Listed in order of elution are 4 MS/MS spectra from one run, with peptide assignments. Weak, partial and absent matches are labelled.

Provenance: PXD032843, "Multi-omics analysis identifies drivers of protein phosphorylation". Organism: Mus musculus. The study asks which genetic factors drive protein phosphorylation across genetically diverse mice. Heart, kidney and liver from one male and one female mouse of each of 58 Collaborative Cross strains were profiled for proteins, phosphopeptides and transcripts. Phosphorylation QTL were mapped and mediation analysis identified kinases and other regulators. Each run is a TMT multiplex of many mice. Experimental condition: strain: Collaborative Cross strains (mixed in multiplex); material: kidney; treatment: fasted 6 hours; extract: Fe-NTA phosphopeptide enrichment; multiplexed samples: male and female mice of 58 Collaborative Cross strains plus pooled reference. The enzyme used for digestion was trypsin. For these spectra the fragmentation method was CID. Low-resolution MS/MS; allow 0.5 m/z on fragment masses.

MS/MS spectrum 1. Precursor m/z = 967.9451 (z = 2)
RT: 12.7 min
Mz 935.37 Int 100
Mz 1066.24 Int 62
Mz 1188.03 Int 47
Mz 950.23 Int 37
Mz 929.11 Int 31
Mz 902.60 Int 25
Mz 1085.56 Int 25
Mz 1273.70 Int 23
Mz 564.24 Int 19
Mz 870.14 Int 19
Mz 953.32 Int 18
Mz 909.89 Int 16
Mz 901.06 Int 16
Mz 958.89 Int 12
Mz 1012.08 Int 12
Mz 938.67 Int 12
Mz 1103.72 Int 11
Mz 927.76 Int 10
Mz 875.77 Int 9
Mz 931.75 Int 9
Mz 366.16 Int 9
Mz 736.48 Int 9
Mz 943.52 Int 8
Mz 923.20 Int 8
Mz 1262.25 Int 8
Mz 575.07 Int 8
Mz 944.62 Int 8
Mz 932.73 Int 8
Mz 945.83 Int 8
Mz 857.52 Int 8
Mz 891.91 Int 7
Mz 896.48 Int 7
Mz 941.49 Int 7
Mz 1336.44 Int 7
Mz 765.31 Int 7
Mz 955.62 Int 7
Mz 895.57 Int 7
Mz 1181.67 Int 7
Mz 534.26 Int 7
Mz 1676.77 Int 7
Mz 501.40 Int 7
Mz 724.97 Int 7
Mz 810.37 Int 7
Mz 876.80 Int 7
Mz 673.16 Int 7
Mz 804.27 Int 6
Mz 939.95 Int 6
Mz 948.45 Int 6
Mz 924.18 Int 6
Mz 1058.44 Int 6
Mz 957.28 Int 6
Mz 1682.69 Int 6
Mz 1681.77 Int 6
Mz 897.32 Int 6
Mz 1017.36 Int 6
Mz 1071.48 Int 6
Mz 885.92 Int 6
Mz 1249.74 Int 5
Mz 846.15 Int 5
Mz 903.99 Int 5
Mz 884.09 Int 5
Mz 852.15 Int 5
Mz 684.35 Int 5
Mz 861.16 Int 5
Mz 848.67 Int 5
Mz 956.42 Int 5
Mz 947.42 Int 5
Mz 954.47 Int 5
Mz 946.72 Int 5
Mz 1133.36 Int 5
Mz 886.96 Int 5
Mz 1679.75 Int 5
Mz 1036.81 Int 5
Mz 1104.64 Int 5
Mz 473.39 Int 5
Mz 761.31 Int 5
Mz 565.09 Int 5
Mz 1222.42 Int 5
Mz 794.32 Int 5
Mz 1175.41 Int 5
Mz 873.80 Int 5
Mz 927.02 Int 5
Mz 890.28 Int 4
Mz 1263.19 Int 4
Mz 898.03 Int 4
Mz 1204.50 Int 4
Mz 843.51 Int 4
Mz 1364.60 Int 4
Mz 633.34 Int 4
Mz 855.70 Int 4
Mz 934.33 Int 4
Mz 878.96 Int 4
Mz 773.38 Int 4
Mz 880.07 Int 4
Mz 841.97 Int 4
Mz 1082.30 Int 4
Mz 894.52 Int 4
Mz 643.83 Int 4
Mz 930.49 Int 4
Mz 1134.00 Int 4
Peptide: [TMTpro]-PVSGQESSQS[Phospho]PYER 98%
Modifications: a TMTpro tag on the N-terminus and phosphorylation on S10 | Calculated monoisotopic mass: 1933.8743 Da | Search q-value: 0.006 | Residues the ladder does not order: P1-V2, S3-Q5, S7-Q9, P11-R14
Annotated peaks: {"935.37": "y8-H3PO4", "902.60": "b6", "1273.70": "b10-H3PO4", "564.24": "y4", "958.89": "parent-H2O 2+", "1336.44": "y12-H3PO4", "501.40": "b2", "473.39": "a2", "761.31": "y6-H3PO4", "565.09": "y4 M+1", "1204.50": "b9", "633.34": "y5-H3PO4", "773.38": "b5"}

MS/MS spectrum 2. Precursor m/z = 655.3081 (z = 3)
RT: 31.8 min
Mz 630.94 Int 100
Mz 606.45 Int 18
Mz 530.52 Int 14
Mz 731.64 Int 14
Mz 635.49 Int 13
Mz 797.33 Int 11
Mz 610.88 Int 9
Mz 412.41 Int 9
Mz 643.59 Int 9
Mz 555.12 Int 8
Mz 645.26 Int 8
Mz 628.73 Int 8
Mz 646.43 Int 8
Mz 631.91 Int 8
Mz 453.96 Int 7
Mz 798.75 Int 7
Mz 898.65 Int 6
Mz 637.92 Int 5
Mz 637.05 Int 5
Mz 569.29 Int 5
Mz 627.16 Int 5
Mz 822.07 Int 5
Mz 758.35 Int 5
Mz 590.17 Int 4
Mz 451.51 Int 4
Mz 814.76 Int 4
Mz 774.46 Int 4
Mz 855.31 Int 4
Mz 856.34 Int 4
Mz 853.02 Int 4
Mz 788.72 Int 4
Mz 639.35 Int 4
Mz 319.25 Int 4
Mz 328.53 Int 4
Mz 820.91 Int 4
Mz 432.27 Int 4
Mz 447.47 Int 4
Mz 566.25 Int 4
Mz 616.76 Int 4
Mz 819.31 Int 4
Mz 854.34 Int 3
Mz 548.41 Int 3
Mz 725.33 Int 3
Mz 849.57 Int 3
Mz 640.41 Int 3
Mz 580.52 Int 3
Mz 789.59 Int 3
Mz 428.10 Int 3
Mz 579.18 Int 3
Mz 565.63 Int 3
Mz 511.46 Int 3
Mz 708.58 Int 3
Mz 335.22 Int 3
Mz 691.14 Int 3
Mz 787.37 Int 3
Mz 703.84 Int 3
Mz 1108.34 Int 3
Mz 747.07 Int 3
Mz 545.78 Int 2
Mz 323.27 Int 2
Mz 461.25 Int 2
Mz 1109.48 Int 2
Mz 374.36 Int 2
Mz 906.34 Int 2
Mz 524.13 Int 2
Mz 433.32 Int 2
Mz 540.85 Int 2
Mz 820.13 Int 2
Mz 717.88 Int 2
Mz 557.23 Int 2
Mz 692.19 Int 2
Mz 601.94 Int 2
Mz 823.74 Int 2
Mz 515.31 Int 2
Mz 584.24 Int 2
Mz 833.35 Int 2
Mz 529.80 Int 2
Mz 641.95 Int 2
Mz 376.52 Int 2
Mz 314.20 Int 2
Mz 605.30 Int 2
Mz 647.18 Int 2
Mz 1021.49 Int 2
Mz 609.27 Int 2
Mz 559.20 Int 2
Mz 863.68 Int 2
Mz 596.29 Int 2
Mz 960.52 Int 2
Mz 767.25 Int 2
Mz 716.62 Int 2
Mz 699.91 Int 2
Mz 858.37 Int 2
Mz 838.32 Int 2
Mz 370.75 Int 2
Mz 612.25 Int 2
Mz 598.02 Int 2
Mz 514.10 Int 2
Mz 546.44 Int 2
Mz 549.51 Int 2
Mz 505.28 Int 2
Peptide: [TMTpro]-SS[Phospho]PSLSDSYSHLSGR 55% or [TMTpro]-S[Phospho]SPSLSDSYSHLSGR 45%
Annotated peaks, assuming the first: {"555.12": "y10 2+", "645.26": "b4-H3PO4", "569.29": "y5", "774.46": "b12-H3PO4 2+", "319.25": "y3", "432.27": "y4", "461.25": "b2-H3PO4", "717.88": "b11-H3PO4 2+", "960.52": "b7-H3PO4"}

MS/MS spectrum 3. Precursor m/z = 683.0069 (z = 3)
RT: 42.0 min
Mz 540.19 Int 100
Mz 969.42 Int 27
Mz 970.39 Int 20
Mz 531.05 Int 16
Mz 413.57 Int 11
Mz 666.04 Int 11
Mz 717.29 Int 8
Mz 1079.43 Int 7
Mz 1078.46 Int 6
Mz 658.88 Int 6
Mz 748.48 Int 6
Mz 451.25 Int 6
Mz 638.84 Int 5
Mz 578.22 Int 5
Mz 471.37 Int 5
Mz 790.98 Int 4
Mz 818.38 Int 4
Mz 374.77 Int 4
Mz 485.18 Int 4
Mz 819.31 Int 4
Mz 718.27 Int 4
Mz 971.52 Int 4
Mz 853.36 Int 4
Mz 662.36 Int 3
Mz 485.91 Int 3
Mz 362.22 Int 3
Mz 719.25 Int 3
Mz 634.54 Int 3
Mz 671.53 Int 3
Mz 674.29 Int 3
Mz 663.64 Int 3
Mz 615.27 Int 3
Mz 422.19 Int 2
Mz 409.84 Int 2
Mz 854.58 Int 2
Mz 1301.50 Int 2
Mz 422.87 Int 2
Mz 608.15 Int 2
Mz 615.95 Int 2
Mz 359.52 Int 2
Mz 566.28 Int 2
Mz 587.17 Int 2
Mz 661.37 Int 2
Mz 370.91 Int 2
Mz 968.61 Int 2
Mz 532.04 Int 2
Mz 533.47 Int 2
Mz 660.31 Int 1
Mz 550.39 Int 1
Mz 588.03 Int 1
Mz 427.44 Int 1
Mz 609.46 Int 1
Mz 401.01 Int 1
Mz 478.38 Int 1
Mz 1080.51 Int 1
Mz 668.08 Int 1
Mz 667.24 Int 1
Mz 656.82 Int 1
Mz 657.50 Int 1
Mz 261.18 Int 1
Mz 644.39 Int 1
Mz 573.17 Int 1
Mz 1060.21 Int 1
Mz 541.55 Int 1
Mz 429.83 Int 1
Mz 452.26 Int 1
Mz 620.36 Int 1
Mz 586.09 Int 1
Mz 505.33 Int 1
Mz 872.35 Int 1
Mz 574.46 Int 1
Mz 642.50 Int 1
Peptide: [TMTpro]-TVSS[Phospho]PIPYTPSPSSSR 75% or [TMTpro]-TVS[Phospho]SPIPYTPSPSSSR 20%
Annotated peaks, assuming the first: {"540.19": "y10 2+", "969.42": "b6", "970.39": "b6 M+1", "531.05": "y10-H2O 2+ or y10-NH3 2+", "666.04": "b9 2+", "717.29": "y7", "1078.46": "y10", "818.38": "y8", "718.27": "y7 M+1", "615.27": "b8 2+", "409.84": "y8 2+"}

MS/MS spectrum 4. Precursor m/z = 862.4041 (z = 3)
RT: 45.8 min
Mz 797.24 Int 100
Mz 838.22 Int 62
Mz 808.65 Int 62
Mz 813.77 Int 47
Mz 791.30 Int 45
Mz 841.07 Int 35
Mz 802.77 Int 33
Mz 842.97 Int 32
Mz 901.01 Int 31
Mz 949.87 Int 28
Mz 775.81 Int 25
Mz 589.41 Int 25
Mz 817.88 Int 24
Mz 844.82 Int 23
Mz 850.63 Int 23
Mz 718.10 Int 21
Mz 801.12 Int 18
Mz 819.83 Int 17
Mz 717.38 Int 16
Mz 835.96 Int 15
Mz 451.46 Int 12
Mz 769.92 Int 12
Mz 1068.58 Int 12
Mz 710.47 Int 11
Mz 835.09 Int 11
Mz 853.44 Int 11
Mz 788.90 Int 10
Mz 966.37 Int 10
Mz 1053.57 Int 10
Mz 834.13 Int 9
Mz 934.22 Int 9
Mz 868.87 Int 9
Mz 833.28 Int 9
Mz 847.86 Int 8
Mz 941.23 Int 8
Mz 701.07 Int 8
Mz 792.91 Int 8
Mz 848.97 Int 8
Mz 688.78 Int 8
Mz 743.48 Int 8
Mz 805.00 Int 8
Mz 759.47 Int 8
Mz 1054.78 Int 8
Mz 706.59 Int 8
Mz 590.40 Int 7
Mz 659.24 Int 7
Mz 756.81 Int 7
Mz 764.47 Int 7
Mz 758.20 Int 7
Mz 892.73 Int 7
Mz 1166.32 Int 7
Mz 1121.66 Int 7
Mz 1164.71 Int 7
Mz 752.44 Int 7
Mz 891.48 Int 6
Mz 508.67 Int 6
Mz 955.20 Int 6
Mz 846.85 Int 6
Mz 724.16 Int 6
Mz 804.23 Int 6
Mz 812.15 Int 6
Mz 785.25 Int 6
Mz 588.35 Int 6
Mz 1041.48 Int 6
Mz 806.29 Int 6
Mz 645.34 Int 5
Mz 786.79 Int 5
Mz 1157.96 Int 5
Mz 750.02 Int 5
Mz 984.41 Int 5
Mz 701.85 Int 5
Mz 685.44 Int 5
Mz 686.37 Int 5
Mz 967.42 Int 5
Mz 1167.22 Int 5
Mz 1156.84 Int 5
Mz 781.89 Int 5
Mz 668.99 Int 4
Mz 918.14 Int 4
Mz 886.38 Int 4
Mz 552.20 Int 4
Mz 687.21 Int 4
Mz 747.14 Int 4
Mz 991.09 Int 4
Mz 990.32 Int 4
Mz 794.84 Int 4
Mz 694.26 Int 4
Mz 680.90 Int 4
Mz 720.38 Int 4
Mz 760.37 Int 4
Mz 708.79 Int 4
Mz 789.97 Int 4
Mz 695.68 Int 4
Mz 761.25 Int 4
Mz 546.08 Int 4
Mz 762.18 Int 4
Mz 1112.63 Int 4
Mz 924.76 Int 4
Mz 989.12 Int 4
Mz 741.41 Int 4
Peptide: [TMTpro]-TNS[Phospho]PSIS[Phospho]PSM[Oxidation]LSNAEHK[TMTpro] selected as M+1 25% or [TMTpro]-TNS[Phospho]PSISPSM[Oxidation]LS[Phospho]NAEHK[TMTpro] selected as M+1 20% or [TMTpro]-T[Phospho]NSPSIS[Phospho]PSM[Oxidation]LSN[Deamidated]AEHK[TMTpro] 10% or something else 45%
Annotated peaks, assuming the first: {"808.65": "y12-H3PO4 2+", "901.01": "y13 2+", "949.87": "b15-H3PO4 2+ or y14 2+", "589.41": "b3-H3PO4", "801.12": "y11 2+", "717.38": "y3 or y10 2+", "451.46": "y1", "853.44": "b5-H2O", "966.37": "b6-H2O", "1053.57": "b7-H3PO4", "792.91": "b12-H3PO4 2+", "590.40": "b3-H3PO4 M+1", "588.35": "y2", "686.37": "b4-H3PO4"}